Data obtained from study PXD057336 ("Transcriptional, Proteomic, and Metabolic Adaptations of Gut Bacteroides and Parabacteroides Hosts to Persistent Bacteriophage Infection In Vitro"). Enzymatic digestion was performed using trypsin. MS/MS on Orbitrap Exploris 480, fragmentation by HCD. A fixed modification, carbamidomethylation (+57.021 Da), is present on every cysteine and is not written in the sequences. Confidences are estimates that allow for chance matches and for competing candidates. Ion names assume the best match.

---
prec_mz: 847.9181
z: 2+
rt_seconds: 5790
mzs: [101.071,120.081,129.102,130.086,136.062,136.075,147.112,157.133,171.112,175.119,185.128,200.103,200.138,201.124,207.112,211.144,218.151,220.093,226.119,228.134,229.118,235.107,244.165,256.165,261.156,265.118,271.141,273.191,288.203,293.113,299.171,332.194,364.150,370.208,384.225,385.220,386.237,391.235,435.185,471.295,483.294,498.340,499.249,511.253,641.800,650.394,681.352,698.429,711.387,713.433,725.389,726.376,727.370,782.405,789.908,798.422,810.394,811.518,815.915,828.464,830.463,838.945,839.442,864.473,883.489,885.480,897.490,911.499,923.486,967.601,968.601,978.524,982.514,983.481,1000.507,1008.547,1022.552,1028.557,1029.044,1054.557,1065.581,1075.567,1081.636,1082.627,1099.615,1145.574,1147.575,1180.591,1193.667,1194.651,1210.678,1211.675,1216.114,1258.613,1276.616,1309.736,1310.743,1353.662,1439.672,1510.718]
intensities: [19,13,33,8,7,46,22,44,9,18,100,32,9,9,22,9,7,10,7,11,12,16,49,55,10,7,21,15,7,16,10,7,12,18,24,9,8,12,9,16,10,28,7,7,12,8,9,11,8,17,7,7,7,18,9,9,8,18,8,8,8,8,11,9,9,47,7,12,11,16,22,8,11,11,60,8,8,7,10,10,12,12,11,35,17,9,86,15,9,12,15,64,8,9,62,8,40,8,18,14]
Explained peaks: y1 +R 175.119 | y2 +I 288.203 | y4 +PI 498.340 | y6 +NT 713.433 | y7 +D 828.464 | y8 +G 885.480 | y9 +D 1000.507 | y10 +F 1147.575 | y11 +E 1276.616 | y12 +Y 1439.672 | y13 +A 1510.718 | b2 +LA 185.128 | b3 +A 256.165 | y9-NH3 983.481 | y11-H2O 1258.613 | a2 157.133 | int(AYE) 364.150 | int(AAYE) 435.185 | Imm-F 120.081 | Imm-Y 136.075
Candidates, best first:
* LAAYEFDGDNTPIIR (confidence 0.99)
Formula: C76H115N19O25 | Monoisotopic mass: 1693.8312 Da | Error: -5.6 ppm | Backbone bonds with an ion: 11 of 14 | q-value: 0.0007 | Protein: Elongation factor Tu (tuf, A0A4Q5HIY9) | Residues: 158-172 | Organism: Bacteroides intestinalis | Neutral mass: 1693.822 Da | Cleavage: one end was not made by the enzyme